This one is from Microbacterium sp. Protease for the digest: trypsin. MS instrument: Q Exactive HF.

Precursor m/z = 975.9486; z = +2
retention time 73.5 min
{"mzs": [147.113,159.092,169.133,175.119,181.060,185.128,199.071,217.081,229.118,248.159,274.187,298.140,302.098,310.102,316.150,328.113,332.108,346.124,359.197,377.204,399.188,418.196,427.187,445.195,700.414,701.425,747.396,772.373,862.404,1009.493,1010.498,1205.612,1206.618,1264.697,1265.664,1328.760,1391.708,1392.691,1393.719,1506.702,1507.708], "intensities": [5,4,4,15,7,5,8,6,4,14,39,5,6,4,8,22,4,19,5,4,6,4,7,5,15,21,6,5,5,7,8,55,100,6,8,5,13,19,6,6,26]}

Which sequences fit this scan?
1. ESEVDGEPVFDSAISDVR (prob. 99%)

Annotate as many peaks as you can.
175.119 [y1], 274.187 [y2], 747.396 [y7], 1009.493 [y9], 1205.612 [y11], 1506.702 [y14], 217.081 [b2], 346.124 [b3], 445.195 [b4], 199.071 [b2-H2O], 328.113 [b3-H2O], 427.187 [b4-H2O], 298.140 [internal SEV-H2O], 302.098 [internal DGE], 316.150 [internal SEV], 1010.498 [y9 isotope]